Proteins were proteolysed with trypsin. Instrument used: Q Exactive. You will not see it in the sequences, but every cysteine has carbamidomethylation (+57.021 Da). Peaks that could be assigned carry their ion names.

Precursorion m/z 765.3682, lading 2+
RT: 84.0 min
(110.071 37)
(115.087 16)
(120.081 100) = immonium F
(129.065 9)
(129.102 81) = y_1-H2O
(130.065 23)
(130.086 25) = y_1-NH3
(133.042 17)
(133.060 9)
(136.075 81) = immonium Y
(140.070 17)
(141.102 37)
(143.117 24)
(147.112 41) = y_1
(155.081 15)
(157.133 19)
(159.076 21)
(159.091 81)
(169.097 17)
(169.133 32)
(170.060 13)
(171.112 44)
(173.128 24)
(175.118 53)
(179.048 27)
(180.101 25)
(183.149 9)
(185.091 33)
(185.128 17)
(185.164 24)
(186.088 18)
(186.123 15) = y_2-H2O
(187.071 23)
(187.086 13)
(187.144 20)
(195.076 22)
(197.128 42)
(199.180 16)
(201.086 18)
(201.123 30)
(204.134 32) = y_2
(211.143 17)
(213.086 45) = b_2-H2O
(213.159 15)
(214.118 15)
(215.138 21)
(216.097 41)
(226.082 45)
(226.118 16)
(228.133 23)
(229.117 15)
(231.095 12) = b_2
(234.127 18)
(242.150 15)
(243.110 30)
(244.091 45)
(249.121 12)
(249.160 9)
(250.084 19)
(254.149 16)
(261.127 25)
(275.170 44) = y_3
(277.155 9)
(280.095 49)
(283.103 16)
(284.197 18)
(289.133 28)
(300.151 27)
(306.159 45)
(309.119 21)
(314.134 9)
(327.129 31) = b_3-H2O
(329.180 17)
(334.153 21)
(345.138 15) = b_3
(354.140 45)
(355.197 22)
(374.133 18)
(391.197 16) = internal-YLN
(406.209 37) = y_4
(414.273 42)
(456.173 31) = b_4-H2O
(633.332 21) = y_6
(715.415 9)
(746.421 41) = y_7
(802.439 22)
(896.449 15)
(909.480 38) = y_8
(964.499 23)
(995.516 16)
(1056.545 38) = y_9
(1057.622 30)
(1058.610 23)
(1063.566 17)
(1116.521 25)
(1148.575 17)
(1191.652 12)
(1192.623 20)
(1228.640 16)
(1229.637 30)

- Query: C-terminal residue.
  Lysine, written K.

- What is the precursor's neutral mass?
  Mass (neutral) 1528.722 Da, computed as (m/z − 1.00728) × 2.

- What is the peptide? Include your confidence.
  ETNEFYLNLMAGK [high]